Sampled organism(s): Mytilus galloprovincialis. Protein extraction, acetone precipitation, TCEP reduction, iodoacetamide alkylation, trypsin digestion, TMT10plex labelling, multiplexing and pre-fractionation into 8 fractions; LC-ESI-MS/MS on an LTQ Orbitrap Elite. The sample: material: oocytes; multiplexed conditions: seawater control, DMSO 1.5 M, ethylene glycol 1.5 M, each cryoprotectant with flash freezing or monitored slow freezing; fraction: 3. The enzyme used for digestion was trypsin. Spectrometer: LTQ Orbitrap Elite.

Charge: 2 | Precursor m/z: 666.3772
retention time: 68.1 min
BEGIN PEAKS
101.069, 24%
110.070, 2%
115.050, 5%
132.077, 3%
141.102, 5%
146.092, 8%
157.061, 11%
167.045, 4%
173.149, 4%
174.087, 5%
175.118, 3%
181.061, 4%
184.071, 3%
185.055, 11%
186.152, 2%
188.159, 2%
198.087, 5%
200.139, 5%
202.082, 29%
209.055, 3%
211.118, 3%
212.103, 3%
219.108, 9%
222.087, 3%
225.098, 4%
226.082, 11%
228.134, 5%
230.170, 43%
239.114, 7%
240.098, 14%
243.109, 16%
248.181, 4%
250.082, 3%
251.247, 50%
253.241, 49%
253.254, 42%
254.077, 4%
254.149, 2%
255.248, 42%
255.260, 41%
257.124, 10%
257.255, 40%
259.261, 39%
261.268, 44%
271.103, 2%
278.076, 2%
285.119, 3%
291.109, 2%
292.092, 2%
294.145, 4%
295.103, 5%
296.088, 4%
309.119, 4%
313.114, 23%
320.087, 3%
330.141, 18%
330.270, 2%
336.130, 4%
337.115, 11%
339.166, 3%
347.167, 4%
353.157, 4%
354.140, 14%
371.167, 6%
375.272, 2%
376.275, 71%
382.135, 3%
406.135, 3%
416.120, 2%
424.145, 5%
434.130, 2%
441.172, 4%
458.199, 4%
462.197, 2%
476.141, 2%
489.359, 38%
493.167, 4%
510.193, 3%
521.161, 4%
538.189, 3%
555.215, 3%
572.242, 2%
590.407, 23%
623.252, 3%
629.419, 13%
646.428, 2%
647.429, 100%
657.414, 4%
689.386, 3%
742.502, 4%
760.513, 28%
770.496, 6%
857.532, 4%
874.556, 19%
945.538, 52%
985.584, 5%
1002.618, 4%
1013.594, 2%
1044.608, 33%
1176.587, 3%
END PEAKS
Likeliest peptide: SNQQNLGTIK[TMT6plex] [99%]
PTMs: a TMT 6/10/11-plex tag on K10
Molecular formula: C53[13C]4H99N16[15N]O19
Precursor error: -0.7 ppm
Cleavages seen: 8 of 9
Precursor neutral mass: 1330.740 Da
Residues the ladder does not order: S1-N2
Fragment matches: 647.429 -> y4, 376.275 -> y1, 230.170 -> whole tag, 489.359 -> y2, 202.082 -> b2, 760.513 -> y5, 101.069 -> Q immonium, 313.114 -> b3-NH3, 590.407 -> y3, 874.556 -> y6, 330.141 -> b3, 629.419 -> y4-H2O, 185.055 -> b2-NH3, 371.167 -> internal NQQ, 985.584 -> y7-NH3, 174.087 -> a2, 458.199 -> b4, 1002.618 -> y7, 857.532 -> y6-NH3, 742.502 -> y5-H2O, 441.172 -> b4-NH3, 184.071 -> b2-H2O, 555.215 -> b5-NH3, 572.242 -> b5